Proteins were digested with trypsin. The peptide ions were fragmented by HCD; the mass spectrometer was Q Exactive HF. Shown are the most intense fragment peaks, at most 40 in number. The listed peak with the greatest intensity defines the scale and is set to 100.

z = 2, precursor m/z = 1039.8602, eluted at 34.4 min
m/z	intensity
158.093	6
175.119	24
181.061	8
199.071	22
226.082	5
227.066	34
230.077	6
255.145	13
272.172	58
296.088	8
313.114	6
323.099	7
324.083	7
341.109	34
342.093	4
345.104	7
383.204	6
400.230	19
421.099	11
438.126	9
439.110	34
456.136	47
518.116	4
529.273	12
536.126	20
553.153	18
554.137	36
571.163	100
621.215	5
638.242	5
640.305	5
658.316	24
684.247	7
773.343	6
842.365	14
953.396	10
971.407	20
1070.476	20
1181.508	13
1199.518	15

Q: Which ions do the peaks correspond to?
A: y1 +R at 175.119; y2 +P at 272.172; y3 +Q at 400.230; y4 +E at 529.273; y5 +E at 658.316; y6 +D at 773.343; y1-NH3 at 158.093; y2-NH3 at 255.145; y3-NH3 at 383.204; y5-H2O at 640.305; y7-H3PO4 at 842.365; y8-H3PO4 at 971.407; y9-H3PO4 at 1070.476; y10-H3PO4 at 1199.518; b2-H3PO4 at 227.066; b3-H3PO4 at 341.109; b4-H3PO4 at 456.136; b5-H3PO4 at 571.163; b6-H3PO4 at 684.247; internal DN at 230.077; internal DND at 345.104

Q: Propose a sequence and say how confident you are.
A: (ac)-S(ph)DNDDIEVES(ph)DEEQPR (firm, 99%)

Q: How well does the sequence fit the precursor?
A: Theoretical m/z = 1039.8592, thus error = +1.0 ppm.

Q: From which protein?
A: Protein max (Max, P28574), residues 2 to 17.